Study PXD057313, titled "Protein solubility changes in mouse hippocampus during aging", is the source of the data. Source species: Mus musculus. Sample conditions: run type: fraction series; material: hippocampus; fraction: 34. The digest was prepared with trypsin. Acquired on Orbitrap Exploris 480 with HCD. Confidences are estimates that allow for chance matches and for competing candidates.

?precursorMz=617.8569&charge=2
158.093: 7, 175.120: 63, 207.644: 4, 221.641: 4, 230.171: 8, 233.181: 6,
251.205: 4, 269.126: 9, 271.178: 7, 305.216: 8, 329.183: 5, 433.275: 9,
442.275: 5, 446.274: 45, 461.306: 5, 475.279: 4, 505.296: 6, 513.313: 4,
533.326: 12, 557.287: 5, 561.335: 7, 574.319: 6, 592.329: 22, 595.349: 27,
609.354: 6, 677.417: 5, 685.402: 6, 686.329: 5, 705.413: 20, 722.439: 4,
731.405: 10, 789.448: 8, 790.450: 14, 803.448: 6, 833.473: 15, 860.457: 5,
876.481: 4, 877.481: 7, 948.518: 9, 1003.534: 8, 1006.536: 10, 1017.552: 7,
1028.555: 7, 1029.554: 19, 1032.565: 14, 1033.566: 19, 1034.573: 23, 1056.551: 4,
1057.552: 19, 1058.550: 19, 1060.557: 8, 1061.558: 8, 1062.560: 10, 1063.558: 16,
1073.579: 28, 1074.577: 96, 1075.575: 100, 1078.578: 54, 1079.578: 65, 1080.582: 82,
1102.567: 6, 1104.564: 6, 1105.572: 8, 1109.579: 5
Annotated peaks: 175.120 = y1 +R, 446.274 = y4 +SAL, 433.275 = b1 +(tmtpro)-Q, 561.335 = b2 +Q, 789.448 = b4 +LD, 876.481 = b5 +S, 158.093 = y1-NH3, 271.178 = y2-NH3, 329.183 = y6-NH3^2, 305.216 = intact tag
Rank 1: (tmtpro)-QQLDSALR, 90%
PTMs: a TMTpro tag on the N-terminus
Chemical formula: C46[13C]7H92N14[15N]2O17
Precursor mass error: -0.8 ppm
Bond coverage: 5 of 7
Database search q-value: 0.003
Source protein: Dystonin (Dst, Q91ZU6)
Organism: Mus musculus
Measured neutral mass: 1233.699 Da